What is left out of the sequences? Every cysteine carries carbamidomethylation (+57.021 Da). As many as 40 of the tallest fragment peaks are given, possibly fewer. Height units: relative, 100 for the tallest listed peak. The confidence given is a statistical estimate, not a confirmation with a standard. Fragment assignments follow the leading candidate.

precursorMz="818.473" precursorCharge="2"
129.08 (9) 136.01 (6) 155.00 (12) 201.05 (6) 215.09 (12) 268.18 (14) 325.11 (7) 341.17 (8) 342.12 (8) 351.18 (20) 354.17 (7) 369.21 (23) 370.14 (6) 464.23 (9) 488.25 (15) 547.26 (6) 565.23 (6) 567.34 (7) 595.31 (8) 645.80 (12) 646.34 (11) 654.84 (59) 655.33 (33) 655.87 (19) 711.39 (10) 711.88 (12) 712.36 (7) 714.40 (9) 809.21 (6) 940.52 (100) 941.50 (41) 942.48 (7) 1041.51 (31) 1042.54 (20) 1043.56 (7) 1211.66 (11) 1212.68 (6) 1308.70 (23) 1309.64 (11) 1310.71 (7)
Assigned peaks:
- y8, 940.52
- y12 2+, 654.84
- y8 13C, 941.50
- y9, 1041.51
- y12, 1308.70
- y9 13C, 1042.54
- y4, 488.25
- y13 2+, 711.88
- b2, 215.09
- y12-H2O 2+, 645.80
- y11, 1211.66
- y12 13C, 1309.64
- y6, 714.40
- b5-H2O, 464.23
- y1-H2O, 129.08
- b6, 595.31
- a6, 567.34
- y11 13C, 1212.68
Best match: VDLPGLTPELINNLK
ID confidence: almost certain
Next best: none in contention
Mods: none
Formula: C74H126N18O23
Intensity explained: 62%
Bonds covered: 7 of 14
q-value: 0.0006
Stretches of unproven order: V1-D2, G5-L6, P8-E9, N12-K15

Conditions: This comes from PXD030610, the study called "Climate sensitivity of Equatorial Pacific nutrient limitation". Surface-seawater microbial communities were sampled at five major sites along a tropical Pacific transect running from iron-limited to nitrogen-limited waters, alongside nutrient-addition bioassays and fluorescence measurements. The metaproteomes, focused on Prochlorococcus nutrient-stress and photosystem proteins, were compared across the iron-to-nitrogen limitation transition. Recorded for this sample: organism: marine plankton community; material: filtered near-surface seawater particles. Peptides were produced with trypsin as the protease. Instrument for these spectra: Orbitrap Fusion. Fragment m/z values are accurate only to about 0.5.